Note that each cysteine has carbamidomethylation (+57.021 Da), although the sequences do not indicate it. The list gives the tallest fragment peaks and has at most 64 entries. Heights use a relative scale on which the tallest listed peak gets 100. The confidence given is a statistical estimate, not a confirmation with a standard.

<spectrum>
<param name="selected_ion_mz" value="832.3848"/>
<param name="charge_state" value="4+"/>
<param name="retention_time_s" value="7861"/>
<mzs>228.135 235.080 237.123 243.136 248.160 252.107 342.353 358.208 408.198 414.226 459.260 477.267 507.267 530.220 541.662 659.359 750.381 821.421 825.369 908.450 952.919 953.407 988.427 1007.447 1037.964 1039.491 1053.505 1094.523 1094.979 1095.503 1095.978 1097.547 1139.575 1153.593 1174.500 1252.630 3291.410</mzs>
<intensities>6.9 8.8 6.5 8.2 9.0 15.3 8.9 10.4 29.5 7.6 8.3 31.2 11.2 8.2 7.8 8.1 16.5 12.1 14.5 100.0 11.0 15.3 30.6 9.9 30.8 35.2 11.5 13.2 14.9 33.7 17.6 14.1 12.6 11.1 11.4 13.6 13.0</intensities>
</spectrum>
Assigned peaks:
* 248.160 = y2 +TK
* 477.267 = y4 +TQ
* 750.381 = y6 +CL
* 821.421 = y7 +A
* 908.450 = y8 +S
* 1039.491 = y9 +M
* 252.107 = b2 +NH
* 408.198 = b4 +GV
* 507.267 = b5 +V
* 825.369 = b8 +TCG
* 952.919 = b17++
* 988.427 = b18++ +A
* 1037.964 = b19++ +V
* 1094.979 = b20++ +N
* 358.208 = y3-H2O
* 459.260 = y4-H2O
* 235.080 = b2-NH3
Match: NHGVVTCGSTVEEAYHYAVNVMSACLTQTK (strong)
Mods: only the fixed ones
Elemental formula: C140H220N40O48S3
Error: -1.9 ppm
Cleavages seen: 14 of 29
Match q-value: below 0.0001
Protein: ADD (MEDL_12448, A0A8S3QPR8)
Protein positions: 287-316
Species: Mytilus edulis
Observed mass: 3325.510 Da

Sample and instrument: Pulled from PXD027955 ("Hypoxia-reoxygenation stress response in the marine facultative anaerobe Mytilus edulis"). The sample comes from Mytilus edulis. Recorded for this sample: material: digestive gland mitochondria; extract: phosphoprotein enrichment; treatment: normoxic control. Proteins were subjected to digestion with trypsin. MS used: Q Exactive.